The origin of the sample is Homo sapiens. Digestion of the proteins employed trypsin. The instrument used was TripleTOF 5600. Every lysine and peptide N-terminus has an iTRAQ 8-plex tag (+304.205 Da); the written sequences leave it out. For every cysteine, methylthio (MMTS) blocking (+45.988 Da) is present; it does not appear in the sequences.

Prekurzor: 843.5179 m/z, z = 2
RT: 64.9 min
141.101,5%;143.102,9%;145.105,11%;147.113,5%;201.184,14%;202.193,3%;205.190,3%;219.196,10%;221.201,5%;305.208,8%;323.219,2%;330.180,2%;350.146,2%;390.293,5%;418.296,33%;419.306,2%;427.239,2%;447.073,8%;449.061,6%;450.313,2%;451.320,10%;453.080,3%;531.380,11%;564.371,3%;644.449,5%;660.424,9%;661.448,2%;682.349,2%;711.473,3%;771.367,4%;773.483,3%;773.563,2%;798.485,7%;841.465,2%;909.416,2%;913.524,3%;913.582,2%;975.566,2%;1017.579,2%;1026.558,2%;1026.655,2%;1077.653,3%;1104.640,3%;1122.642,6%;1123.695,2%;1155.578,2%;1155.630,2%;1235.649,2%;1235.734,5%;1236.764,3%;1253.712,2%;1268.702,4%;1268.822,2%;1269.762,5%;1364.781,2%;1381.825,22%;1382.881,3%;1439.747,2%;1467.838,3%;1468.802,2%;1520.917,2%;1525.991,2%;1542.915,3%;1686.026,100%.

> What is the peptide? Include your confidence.
LLELDSFLK (confident, 99%)

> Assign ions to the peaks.
precursor 1686.026
b1 418.296
b2 531.380
y1 451.320
b3 660.424
b7 1122.642
b8 1235.734
y3 711.473
b7-H2O 1104.640
y5 913.524
b6 975.566

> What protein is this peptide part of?
Proteasome activator complex subunit 3 (PSME3, P61289), residues 38 to 46.